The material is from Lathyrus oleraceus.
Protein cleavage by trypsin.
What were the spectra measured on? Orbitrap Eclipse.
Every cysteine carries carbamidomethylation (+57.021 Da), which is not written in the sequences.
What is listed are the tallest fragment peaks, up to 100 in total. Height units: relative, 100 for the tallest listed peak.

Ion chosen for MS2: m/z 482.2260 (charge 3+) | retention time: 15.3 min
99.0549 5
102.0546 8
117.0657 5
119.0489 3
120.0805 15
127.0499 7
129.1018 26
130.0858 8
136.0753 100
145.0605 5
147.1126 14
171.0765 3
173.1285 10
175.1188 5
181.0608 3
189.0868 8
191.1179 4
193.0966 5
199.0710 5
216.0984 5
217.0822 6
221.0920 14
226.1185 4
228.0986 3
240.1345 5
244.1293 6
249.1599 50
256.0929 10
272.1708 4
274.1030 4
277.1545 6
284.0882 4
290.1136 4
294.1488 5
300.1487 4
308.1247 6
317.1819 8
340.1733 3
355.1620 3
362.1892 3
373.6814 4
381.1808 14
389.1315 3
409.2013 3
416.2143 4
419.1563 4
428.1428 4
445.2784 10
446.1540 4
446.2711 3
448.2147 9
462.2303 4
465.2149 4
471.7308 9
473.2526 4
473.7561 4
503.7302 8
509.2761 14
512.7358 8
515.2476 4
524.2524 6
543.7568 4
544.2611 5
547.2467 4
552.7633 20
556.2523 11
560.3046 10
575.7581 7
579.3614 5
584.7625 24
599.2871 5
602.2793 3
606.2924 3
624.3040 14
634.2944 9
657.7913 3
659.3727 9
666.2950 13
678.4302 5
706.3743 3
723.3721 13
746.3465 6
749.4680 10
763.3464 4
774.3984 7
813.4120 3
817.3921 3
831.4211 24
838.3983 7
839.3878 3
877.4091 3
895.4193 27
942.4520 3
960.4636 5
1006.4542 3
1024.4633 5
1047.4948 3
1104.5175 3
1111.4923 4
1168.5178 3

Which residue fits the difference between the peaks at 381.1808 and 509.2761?
The difference is 128.0953, which corresponds to lysine (K), residue mass 128.0950.

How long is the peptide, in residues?
The peptide is 13 residues long.

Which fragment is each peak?
y(1) +K: 147.11
y(2) +M[Oxidation]: 294.15
y(3) +S: 381.18
y(4) +K: 509.28
y(5) +D: 624.30
y(6) +V: 723.37
y(6) 2+: 362.19
y(7) +D: 838.40
y(8) +G: 895.42
y(8) 2+: 448.21
y(9) +E: 1024.46
y(9) 2+: 512.74
y(10) +S: 1111.49
y(10) 2+: 556.25
y(11) +G: 1168.52
y(11) 2+: 584.76
y(12) 2+ +Y: 666.30
b(2) +IY: 277.15
y(1)-H2O: 129.10
y(1)-NH3: 130.09
y(3)-CH4SO: 317.18
y(4)-CH4SO: 445.28
y(5)-CH4SO: 560.30
y(5)-H2O: 606.29
y(6)-CH4SO: 659.37
y(7)-CH4SO: 774.40
y(8)-CH4SO: 831.42
y(8)-H2O: 877.41
y(8)-CH4SO 2+: 416.21
y(9)-CH4SO: 960.46
y(9)-H2O: 1006.45
y(9)-H2O 2+: 503.73
y(10)-CH4SO: 1047.49
y(10)-CH4SO 2+: 524.25
y(10)-H2O 2+: 547.25
y(11)-CH4SO: 1104.52
y(11)-CH4SO 2+: 552.76
y(11)-H2O 2+: 575.76
y(12)-CH4SO 2+: 634.29
a(2): 249.16
GS-CO internal: 117.07
GS-H2O internal: 127.05
GS internal: 145.06
SE-CO internal: 189.09
YG-CO internal: 193.10
SE-H2O internal: 199.07
SE internal: 217.08
YG internal: 221.09
DK internal: 244.13
GSE-H2O internal: 256.09
GSE internal: 274.10
YGS-H2O internal: 290.11
YGS internal: 308.12
SEGD internal: 389.13
E immonium: 102.05
Y immonium: 136.08

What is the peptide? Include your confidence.
IYGSEGDVDKSM[Oxidation]K (confidence 99%)

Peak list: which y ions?
y1, y2, y3, y4, y5, y6, y7, y8, y9, y10, y11 and y12.

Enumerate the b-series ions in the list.
b2.

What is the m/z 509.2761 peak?
The signal at m/z 509.2761 is annotated y(4): the last 4 residues (KSMK), charge 1+.